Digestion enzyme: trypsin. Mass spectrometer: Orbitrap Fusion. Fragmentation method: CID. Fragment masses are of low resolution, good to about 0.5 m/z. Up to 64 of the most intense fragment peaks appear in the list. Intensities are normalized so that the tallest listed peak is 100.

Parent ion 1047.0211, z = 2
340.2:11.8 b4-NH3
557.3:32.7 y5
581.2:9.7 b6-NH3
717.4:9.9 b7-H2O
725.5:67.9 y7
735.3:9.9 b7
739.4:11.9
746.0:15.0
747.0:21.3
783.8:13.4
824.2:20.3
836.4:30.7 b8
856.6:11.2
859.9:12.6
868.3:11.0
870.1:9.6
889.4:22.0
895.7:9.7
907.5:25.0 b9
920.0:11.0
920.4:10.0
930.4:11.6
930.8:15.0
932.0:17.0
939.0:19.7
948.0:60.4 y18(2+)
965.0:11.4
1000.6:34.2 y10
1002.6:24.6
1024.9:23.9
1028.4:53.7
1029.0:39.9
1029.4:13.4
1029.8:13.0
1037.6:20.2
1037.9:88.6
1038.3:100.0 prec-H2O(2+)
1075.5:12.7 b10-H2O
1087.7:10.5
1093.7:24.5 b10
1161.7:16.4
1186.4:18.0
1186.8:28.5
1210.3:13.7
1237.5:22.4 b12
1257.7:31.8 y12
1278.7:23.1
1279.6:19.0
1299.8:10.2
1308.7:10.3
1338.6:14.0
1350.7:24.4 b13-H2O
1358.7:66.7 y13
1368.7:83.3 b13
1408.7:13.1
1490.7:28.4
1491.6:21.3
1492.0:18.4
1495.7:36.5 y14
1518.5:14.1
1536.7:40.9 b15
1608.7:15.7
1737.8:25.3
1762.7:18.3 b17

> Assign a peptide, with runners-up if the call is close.
1) TPGTQLHTAWGSMPAPEIAK - 99%